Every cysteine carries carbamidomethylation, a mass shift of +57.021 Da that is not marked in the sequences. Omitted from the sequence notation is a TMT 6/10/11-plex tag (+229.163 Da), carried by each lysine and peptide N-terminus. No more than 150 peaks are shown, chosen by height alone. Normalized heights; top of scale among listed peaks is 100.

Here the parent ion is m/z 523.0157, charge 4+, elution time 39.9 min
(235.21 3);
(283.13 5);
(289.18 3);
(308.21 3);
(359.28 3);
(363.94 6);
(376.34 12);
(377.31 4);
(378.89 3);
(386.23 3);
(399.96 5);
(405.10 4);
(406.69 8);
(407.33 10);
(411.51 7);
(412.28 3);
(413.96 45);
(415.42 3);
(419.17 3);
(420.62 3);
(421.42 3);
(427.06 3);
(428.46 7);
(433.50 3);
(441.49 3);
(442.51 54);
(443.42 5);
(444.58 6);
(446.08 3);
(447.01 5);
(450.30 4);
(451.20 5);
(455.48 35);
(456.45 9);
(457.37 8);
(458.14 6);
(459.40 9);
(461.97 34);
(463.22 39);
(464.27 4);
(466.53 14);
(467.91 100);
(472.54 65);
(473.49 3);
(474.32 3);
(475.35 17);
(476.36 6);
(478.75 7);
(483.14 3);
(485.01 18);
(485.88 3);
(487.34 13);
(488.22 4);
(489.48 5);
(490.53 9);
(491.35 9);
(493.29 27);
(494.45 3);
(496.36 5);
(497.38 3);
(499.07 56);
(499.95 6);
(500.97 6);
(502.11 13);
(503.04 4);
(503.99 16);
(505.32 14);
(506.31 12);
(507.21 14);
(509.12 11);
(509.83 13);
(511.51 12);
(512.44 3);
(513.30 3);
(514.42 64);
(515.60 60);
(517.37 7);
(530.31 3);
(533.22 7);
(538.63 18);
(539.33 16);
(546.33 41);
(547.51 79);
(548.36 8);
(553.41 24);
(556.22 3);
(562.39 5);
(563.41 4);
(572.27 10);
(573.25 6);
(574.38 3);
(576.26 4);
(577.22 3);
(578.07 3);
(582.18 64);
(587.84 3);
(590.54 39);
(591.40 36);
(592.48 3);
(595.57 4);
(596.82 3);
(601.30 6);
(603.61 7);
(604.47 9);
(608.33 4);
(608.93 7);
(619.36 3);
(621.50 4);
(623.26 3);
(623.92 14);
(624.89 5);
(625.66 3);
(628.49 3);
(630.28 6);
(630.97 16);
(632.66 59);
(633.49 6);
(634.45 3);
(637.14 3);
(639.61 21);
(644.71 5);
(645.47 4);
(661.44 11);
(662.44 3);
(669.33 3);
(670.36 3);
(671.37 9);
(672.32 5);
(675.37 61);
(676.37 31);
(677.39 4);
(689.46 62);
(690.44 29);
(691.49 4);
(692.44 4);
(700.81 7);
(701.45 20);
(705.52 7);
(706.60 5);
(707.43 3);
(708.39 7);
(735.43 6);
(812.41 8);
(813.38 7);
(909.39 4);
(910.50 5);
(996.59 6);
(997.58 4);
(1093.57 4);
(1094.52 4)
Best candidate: EGSSVHGLPSPHEAWNR - confident, 99%
PTMs: only the fixed ones; Theoretical neutral mass: 2088.0340 Da; Mass error: -0.1 ppm; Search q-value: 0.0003; From protein: Fibrosin-1-like protein (FBRSL1, Q9HCM7); Neutral mass: 2088.034 Da; Stretches of unproven order: G2-V5, L8-S10, A14-W15, N16-R17
Peak assignments: 289.18 (y(2)); 359.28 (b(1)); 413.96 (b(6)(2+)); 442.51 (b(7)(2+)); 455.48 (y(7)(2+)); 467.91 (y(12)(3+)); 472.54 (b(12)(3+)); 475.35 (y(3) or a(3)); 499.07 (b(8)(2+) or y(8)(2+)); 546.33 (y(4)); 547.51 (y(9)(2+) or b(9)(2+)); 590.54 (b(4) or b(10)(2+)); 632.66 (y(11)(2+)); 639.61 (b(11)(2+)); 661.44 (a(5)); 671.37 (b(5)-18); 672.32 (b(5)-18 iso1); 675.37 (y(5)); 676.37 (y(5) iso1); 689.46 (b(5)); 690.44 (b(5) iso1); 812.41 (y(6))

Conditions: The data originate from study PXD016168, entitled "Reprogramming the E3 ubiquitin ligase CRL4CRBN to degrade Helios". Sample organism: Homo sapiens. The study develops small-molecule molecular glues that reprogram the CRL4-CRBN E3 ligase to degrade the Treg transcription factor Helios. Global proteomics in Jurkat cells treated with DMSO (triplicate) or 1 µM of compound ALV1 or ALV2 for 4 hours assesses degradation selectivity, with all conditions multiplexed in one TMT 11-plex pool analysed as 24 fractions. Digested with trypsin. Setup: Orbitrap Fusion Lumos, CID. The fragment scans are low resolution (about ±0.5 m/z).